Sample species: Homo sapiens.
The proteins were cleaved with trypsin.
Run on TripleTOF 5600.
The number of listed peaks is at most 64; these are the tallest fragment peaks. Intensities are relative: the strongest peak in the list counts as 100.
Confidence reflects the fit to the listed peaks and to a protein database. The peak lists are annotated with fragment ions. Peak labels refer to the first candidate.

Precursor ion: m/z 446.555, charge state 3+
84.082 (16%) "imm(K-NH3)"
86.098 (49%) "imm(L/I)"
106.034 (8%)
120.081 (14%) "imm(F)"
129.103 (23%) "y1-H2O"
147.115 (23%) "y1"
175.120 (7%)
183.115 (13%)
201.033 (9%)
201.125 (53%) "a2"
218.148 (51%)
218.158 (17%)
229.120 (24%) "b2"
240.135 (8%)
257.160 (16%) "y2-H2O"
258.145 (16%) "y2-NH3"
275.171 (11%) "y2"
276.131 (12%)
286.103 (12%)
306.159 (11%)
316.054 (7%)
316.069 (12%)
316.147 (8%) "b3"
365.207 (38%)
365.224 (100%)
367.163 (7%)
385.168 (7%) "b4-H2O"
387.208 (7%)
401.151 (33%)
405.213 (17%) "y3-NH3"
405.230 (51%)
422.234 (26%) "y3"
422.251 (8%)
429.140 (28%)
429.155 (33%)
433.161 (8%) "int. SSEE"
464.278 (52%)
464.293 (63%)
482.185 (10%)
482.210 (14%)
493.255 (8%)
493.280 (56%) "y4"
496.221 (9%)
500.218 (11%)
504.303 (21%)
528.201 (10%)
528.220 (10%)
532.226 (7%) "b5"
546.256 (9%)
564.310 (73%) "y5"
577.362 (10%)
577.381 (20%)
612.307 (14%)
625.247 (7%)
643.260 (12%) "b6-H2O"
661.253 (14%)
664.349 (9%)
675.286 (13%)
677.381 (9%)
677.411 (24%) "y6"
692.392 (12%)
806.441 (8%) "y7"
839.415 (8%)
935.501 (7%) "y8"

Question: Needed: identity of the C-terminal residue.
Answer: Lysine (K).

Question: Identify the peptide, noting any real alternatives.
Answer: DLSSEELAAFQK
Est. probability: 99%

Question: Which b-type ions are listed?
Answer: b2, b3 and b5.